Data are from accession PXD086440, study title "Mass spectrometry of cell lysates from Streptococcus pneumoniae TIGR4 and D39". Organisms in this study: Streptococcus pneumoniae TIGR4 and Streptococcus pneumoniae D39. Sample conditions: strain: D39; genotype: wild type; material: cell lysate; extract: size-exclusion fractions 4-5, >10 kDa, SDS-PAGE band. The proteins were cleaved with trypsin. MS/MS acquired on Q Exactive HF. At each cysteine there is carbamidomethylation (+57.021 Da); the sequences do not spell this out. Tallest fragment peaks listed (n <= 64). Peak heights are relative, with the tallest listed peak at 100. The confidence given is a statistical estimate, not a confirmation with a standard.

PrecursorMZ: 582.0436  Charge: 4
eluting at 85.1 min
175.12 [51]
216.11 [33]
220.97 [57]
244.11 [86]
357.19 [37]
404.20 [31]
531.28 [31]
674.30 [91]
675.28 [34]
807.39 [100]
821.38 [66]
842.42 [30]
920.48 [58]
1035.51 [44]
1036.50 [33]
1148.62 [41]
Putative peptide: KGTGAGSDFLGWLDLPEKYDR
ID confidence: very likely, 90%
Elemental formula: C105H157N27O33 | Explained intensity: 68% | Backbone bonds with an ion: 6 of 20 | Protein match: Glucose-6-phosphate isomerase (pgi, Q04IA2) | Organism: Streptococcus pneumoniae | Order not shown by the fragments: K1-D8, L10-L13, P16-D20
Peak labels:
- y1, 175.12
- int GW, 244.11
- int LGW, 357.19
- y6^2+, 404.20
- b8, 674.30
- y6, 807.39
- b9, 821.38
- y7, 920.48
- y8, 1035.51